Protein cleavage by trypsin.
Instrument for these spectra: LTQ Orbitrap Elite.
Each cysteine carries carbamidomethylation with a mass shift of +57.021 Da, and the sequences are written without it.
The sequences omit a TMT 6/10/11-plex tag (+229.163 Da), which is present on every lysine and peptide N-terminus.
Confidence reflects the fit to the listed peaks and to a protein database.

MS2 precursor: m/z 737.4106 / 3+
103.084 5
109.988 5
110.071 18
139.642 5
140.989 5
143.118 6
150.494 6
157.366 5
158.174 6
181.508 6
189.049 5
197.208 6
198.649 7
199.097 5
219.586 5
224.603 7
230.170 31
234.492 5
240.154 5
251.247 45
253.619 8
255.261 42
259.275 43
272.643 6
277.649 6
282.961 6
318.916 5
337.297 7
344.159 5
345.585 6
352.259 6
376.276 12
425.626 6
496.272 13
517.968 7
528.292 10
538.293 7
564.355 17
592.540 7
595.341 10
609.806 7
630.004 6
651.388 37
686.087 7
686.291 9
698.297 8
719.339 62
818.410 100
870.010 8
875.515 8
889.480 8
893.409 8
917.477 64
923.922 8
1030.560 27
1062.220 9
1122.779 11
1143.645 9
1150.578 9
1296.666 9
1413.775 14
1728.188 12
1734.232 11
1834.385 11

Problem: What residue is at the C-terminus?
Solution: K (lysine).

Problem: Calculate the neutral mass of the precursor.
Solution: Taking the proton mass 1.00728 off the m/z and then multiplying by 3 gives 2209.210 Da.

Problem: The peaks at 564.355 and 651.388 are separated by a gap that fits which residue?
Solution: The gap comes to 87.033. The residue that fits is serine (S), residue mass 87.032.

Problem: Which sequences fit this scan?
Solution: SSEGEVVLLSDTISTSK [99%]

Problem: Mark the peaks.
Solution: 818.410 b6, 917.477 b7, 719.339 b5, 651.388 y4, 230.170 whole tag, 1030.560 b8, 564.355 y3, 376.276 y1, 1143.645 b9, 889.480 a7

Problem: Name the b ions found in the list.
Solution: b5, b6, b7, b8 and b9.